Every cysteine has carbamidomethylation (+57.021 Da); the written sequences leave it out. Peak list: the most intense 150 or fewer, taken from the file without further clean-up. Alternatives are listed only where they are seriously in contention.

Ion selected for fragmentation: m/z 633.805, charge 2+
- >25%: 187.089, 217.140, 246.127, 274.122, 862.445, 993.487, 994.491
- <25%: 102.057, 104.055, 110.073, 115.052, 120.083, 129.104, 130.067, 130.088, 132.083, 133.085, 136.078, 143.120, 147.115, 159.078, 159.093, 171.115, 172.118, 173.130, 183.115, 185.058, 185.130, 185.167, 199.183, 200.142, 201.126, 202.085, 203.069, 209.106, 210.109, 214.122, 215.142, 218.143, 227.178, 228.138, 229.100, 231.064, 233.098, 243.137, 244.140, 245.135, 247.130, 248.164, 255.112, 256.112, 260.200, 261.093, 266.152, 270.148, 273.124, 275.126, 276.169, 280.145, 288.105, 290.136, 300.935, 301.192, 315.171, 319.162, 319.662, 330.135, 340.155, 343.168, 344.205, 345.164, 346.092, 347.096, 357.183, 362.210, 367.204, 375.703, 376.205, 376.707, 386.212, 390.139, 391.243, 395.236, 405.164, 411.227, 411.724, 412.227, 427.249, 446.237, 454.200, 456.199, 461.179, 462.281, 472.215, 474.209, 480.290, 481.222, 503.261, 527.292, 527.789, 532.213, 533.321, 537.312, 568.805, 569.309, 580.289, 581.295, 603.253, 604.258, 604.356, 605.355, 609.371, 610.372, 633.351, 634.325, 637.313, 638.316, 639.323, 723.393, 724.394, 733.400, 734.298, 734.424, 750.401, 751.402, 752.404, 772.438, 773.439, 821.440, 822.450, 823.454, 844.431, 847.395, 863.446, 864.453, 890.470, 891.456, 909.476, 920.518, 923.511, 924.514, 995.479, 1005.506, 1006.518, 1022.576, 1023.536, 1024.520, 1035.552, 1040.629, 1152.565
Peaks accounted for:
147.12,y1 +K
260.20,y2 +I
391.24,y3 +M
462.28,y4 +A
533.32,y5 +A
604.36,y6 +A
733.40,y7 +E
367.20,y7++
862.45,y8 +E
993.49,y9 +M
274.12,b2 +SW
405.16,b3 +M
734.30,b6 +EEA
129.10,y1-H2O
130.09,y1-NH3
844.43,y8-H2O
256.11,b2-H2O
246.13,a2
214.12,internal AAA
233.10,internal ME-CO
261.09,internal ME
330.14,internal EEA
343.17,internal EAAA
345.16,internal AAAM
390.14,internal MEE
461.18,internal MEEA
102.06,immonium E
104.06,immonium M
159.09,immonium W
247.13,a2 M+1
275.13,b2 M+1
605.36,y6 M+1
863.45,y8 M+1
864.45,y8 M+2
994.49,y9 M+1
Call: SWMEEAAAMIK
Certainty: confident, 99%
Chemical formula: C55H87N13O17S2
Monoisotopic mass: 1265.5784 Da
Cleavages seen: 9 of 10
Precursor neutral mass: 1265.595 Da
Order not shown by the fragments: S1-W2
Likely co-fragmented peptide: MIVTVWGLGYK [z=2] - b2 245.14, b3 344.21, y4 480.29, y5 537.31, y6 723.39, y8 923.51, y9 1022.58

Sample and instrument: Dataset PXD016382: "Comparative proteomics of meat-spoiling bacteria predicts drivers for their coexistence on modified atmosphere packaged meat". Sample details: material: bacterial cells; medium: meat simulation medium; time: exponential growth phase. The proteins underwent trypsin digestion. How were the spectra acquired? On Q Exactive HF-X, using HCD.